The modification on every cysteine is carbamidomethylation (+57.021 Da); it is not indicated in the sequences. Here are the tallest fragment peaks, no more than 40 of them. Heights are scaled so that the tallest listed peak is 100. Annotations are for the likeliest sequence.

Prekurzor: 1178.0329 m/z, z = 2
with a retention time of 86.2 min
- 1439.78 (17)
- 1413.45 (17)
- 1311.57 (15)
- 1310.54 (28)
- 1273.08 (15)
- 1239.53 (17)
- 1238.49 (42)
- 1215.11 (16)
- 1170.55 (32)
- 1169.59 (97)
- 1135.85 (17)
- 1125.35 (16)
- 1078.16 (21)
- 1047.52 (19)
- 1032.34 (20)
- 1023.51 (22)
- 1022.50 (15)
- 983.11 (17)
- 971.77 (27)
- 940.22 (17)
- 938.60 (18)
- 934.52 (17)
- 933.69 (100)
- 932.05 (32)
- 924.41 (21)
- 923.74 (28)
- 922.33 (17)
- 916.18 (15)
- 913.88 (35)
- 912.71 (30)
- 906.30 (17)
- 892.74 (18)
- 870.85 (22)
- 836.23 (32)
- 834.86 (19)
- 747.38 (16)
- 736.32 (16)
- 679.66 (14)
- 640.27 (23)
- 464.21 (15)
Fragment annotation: y4 at 464.21 | y8 at 922.33 | y11 +NSD at 1238.49 | y19^2 at 1078.16 | b6-NH3 at 640.27 | y11 M+1 at 1239.53
Top hit: LSLNNDIFEANSDSDQQSETK (60%)

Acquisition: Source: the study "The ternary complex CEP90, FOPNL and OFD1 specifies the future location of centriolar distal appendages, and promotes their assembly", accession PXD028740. Species sampled: Homo sapiens. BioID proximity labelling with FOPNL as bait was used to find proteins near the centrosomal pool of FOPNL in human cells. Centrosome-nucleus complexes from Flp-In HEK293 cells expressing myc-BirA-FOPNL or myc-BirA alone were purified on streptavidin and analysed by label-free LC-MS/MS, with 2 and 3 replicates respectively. Cleavage enzyme: trypsin. Spectra were acquired by CID fragmentation; the instrument was Orbitrap Fusion. Expect fragment mass errors of up to 0.5 m/z.